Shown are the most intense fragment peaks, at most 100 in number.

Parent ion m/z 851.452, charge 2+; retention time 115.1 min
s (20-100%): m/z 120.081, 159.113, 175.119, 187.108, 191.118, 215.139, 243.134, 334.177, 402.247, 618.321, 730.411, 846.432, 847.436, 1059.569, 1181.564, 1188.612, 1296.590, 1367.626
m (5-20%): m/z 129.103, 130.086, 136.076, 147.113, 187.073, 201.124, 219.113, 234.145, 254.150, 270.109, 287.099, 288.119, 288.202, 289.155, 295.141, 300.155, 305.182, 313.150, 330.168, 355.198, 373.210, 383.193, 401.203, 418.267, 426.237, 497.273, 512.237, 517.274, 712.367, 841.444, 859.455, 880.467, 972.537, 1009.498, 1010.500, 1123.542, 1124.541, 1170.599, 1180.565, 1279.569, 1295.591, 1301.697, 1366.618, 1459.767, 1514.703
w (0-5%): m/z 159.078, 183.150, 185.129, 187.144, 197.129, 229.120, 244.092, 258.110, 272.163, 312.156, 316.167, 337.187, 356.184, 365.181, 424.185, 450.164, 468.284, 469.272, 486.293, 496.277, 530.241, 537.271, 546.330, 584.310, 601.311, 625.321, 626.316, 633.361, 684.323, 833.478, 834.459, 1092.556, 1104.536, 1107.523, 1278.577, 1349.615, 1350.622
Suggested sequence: LEGTLESLEPSQLASK
Certainty: 99%
Mods: none | Chemical formula: C73H124N18O28 | Calculated monoisotopic mass: 1700.8832 Da | Matched intensity: 34% | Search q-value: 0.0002 | Taxon: Caenorhabditis elegans
What each peak is: y7 = 730.41, b2 = 243.13, y10 = 1059.57, a2 = 215.14, y11 = 1188.61, b4-H2O = 383.19, y8 = 859.46, b4 = 401.20, internal-PSQ = 313.15, y9 = 972.54, y3 = 305.18, internal-EGT-H2O = 270.11, y2 = 234.15, y8-H2O = 841.44, y12 = 1301.70, y1 = 147.11, y4 = 418.27, b3 = 300.16, y1-H2O = 129.10, y11-H2O = 1170.60, internal-PSQL = 426.24, internal-PSQLA = 497.27, internal-EGT = 288.12, a4 = 373.21, y14 = 1459.77, internal-PSQ-H2O = 295.14, internal-LES = 330.17, y1-NH3 = 130.09, b5-H2O = 496.28, y5 = 546.33, internal-LES-H2O = 312.16, y6 = 633.36, b6-H2O = 625.32, a3 = 272.16

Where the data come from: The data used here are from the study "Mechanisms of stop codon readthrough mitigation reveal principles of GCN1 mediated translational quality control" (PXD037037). Organisms in this study: Caenorhabditis elegans and Homo sapiens. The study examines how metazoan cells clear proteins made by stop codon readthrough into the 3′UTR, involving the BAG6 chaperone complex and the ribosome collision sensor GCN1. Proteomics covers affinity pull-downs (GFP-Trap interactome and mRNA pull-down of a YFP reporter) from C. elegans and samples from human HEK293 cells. Protein cleavage by trypsin. Instrument: Q Exactive HF; fragmentation: HCD.